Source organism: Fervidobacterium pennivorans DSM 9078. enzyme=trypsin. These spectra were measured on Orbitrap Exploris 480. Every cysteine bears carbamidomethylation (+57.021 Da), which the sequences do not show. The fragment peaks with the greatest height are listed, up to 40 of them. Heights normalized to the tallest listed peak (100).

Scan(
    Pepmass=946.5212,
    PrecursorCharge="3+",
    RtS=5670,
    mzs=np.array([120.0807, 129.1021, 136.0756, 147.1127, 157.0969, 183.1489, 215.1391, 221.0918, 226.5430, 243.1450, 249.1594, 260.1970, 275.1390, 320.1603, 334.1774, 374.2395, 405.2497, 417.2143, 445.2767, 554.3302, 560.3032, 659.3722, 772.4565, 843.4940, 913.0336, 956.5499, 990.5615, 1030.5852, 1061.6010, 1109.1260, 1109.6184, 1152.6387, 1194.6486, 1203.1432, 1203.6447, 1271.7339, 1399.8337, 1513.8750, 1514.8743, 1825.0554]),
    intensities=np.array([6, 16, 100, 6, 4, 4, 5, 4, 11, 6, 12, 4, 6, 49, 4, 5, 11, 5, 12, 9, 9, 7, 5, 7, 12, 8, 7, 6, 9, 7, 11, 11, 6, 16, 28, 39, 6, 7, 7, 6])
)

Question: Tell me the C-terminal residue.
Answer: That is lysine (K).

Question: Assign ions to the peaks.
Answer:
y1 147.1127
y2 260.1970
y3 374.2395
y4 445.2767
y5 560.3032
y6 659.3722
y7 772.4565
y8 843.4940
y9 990.5615
y10 1061.6010
y12 1271.7339
y13 1399.8337
y14 1513.8750
y17 1825.0554
y17++ 913.0336
y18++ 956.5499
y21++ 1109.1260
y22++ 1152.6387
b2 157.0969
b3 320.1603
y23-NH3++ 1194.6486
a2 129.1021
int(IT) 215.1391
int(GY) 221.0918
int(NK) 243.1450
int(GYI) 334.1774
int(PTLNK) 554.3302
Imm-F 120.0807
Imm-Y 136.0756
y21++ iso1 1109.6184
y14 iso1 1514.8743

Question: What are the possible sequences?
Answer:
1. VGYITSGTFSPTLNKPIAFALVDANIK (99%)

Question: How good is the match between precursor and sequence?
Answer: With a calculated m/z of 946.5198, the error comes to +1.5 ppm.

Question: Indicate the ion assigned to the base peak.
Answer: The peak at m/z 136.0756 belongs to Imm-Y, i.e. the immonium ion of tyrosine.